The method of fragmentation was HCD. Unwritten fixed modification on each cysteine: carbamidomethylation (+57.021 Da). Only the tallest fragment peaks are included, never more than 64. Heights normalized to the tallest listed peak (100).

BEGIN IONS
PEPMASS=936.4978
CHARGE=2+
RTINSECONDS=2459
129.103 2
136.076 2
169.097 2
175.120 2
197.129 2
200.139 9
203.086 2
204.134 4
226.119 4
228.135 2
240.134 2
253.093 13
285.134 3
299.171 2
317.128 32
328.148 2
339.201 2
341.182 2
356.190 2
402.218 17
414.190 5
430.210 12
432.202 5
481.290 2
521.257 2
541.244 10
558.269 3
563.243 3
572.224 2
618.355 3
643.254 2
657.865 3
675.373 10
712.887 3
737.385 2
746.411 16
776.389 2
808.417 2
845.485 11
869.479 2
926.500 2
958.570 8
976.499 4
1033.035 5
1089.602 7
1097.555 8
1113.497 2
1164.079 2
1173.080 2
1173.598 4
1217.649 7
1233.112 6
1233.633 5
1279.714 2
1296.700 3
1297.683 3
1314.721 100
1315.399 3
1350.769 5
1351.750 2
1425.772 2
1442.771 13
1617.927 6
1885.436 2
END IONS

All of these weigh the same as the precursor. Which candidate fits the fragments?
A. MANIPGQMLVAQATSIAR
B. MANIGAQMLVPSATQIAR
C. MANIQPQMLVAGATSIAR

C fits best. b and y ions matched in the spectrum: 7 for A, 9 for B and 15 for C.

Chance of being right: 99%
Assigned peaks:
y1: 175.120
y6: 618.355
y7: 675.373
y8: 746.411
y9: 845.485
y10: 958.570
y11: 1089.602
y12: 1217.649
y13: 1314.721
y13^2: 657.865
y14: 1442.771
b2: 203.086
b3: 317.128
b4: 430.210
b5: 558.269
y13-H2O: 1296.700
y13-NH3: 1297.683
y14-NH3: 1425.772
y14-H2O^2: 712.887
b5-NH3: 541.244
a4: 402.218
internal-NI-CO: 200.139
internal-QP: 226.119
internal-NI: 228.135
internal-ANI: 299.171
internal-IQP: 339.201
internal-NIQ: 356.190